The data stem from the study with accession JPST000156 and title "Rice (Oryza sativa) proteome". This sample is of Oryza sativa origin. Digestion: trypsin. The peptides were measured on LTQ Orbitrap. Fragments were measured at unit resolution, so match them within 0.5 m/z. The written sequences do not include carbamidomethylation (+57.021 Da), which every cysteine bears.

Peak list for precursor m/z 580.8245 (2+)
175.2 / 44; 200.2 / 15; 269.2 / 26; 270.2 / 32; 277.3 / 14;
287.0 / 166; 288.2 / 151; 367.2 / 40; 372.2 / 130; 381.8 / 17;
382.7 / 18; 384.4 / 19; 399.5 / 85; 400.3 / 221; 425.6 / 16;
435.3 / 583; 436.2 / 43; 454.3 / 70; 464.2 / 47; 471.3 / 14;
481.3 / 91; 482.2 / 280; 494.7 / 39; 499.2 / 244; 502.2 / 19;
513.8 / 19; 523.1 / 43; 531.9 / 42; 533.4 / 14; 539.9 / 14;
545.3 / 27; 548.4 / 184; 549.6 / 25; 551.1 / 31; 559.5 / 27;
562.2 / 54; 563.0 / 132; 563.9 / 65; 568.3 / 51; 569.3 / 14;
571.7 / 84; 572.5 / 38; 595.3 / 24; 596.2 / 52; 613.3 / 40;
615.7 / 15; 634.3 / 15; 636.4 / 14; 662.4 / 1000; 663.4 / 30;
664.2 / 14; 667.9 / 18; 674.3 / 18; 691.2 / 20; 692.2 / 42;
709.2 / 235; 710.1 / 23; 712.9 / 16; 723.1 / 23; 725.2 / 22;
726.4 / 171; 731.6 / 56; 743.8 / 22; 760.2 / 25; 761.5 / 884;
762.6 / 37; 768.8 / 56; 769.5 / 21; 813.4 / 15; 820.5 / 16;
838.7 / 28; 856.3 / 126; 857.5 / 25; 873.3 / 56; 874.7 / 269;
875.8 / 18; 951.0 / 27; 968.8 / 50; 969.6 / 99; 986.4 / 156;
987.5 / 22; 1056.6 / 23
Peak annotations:
- 175.2: y1 +R
- 288.2: y2 +L
- 435.3: y3 +F
- 548.4: y4 +I
- 662.4: y5 +N
- 761.5: y6 +V
- 874.7: y7 +L
- 287.0: b3 +DGN
- 400.3: b4 +L
- 499.2: b5 +V
- 613.3: b6 +N
- 726.4: b7 +I
- 986.4: b9 +FL
- 269.2: b3-18
- 481.3: b5-18
- 482.2: b5-17
- 595.3: b6-18
- 596.2: b6-17
- 856.3: b8-17
- 969.6: b9-17
- 372.2: a4
- 571.7: prec-18^2+
- 436.2: y3 iso1
- 549.6: y4 iso1
- 663.4: y5 iso1
- 762.6: y6 iso1
- 875.8: y7 iso1
- 987.5: b9 iso1
Proposed sequence: DGNLVNIFLR
How sure: 0.99
Monoisotopic mass: 1159.6350 Da
Intensity explained: 73%
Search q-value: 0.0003
Residues the ladder does not order: D1-N3